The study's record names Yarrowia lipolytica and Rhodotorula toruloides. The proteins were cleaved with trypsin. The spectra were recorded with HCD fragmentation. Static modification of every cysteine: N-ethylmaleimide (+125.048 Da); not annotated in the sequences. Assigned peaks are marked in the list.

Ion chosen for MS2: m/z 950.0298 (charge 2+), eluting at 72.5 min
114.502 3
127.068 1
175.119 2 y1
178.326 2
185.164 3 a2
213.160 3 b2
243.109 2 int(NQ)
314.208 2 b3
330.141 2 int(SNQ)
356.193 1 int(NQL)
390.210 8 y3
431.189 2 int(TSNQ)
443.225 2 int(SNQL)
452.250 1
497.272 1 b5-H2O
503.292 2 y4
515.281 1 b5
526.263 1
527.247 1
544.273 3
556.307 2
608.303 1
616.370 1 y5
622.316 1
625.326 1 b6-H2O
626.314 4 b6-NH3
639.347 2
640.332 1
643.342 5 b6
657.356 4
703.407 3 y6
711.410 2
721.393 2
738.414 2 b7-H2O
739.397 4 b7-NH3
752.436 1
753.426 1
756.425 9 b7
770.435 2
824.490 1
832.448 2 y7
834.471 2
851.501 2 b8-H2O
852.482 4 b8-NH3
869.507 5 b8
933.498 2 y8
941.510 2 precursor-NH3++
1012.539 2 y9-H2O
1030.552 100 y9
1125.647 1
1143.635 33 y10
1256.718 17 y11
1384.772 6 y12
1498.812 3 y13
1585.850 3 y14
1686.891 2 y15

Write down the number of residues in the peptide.
It has 17 residues.

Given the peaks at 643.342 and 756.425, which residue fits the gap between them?
The distance between the peaks is 113.083, which fits the residue mass of leucine or isoleucine (L/I), 113.084.

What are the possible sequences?
IVTSNQLLPTESLISQR
Reliability: almost certain
Other possibilities: none

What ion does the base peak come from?
m/z 1030.552 is assigned as y9, that is, the last 9 residues (PTESLISQR), charge 1+.

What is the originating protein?
MFS transporter (Rt10032_c07g3134, A0A511KFG1, Rhodotorula toruloides), residues 27 to 43 (other genes whose proteins hold it: 1).